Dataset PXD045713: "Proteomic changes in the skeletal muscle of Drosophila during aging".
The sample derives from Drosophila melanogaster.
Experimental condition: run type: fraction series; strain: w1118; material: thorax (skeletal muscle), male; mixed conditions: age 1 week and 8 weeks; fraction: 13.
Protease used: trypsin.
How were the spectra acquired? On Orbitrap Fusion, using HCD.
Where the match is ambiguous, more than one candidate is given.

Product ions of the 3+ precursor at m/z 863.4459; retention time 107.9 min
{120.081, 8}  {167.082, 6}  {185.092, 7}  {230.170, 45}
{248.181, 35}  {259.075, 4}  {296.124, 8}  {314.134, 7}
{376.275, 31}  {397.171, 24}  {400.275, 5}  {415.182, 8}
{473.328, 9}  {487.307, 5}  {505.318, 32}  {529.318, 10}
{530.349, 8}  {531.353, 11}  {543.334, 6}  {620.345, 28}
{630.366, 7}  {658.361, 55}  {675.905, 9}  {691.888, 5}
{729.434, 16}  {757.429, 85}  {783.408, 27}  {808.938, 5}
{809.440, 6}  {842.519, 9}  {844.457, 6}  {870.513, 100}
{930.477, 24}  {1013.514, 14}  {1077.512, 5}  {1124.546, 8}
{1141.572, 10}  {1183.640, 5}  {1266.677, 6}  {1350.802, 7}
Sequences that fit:
1. (tmt)-GIEEVIPSETVQM(ox)FYDEK(tmt), probability 99%
Modifications: a TMT 6/10/11-plex tag on the N-terminus, oxidation on M13 and a TMT 6/10/11-plex tag on K18
Monoisotopic mass: 2587.3133 Da
Mass error: +1.0 ppm
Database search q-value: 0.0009
Source protein: Titin (sls, Q9I7U4)
Precursor neutral mass: 2587.316 Da
Ions assigned: {"y1": 376.28, "y2": 505.32, "y3": 620.35, "y4": 783.41, "y5": 930.48, "y6": 1077.51, "b2": 400.28, "b3": 529.32, "b4": 658.36, "b5": 757.43, "b6": 870.51, "b9": 1183.64, "y2-H2O": 487.31, "y6-CH4SO": 1013.51, "y7-CH4SO": 1141.57, "b10-H2O": 1266.68, "a4": 630.37, "a5": 729.43, "a6": 842.52, "internal PS-H2O": 167.08, "internal PS": 185.09, "internal PSE-H2O": 296.12, "internal PSE": 314.13, "internal PSET": 415.18, "immonium F": 120.08, "cleaved tag": 230.17}